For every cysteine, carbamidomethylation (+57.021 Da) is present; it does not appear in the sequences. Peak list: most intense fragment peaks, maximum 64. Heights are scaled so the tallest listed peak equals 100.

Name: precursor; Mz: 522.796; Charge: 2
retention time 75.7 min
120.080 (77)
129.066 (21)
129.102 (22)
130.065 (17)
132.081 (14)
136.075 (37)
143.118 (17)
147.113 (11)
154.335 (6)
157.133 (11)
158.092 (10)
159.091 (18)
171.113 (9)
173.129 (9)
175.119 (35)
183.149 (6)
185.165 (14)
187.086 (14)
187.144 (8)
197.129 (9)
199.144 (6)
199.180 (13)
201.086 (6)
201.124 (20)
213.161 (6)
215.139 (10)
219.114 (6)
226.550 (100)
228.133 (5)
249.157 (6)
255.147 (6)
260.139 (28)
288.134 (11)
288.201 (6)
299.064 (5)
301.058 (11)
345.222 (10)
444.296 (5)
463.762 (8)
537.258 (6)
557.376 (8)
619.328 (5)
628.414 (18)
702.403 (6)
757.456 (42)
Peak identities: 175.119 [y1] | 288.201 [y2] | 345.222 [y3] | 444.296 [y4] | 557.376 [y5] | 628.414 [y6] | 757.456 [y7] | 288.134 [b2] | 158.092 [y1-NH3] | 463.762 [y8-NH3++] | 260.139 [a2] | 159.091 [immonium W]
Best candidate: TWEALVGLR
Match confidence: 99%
Modified residues: none | Chemical formula: C48H77N13O13 | Monoisotopic mass: 1043.5764 Da | Explained intensity: 28% | Residues the ladder does not order: T1-W2

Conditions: Experimental condition: material: tomb wall material. The digesting enzyme was trypsin. Acquired on Orbitrap Exploris 480.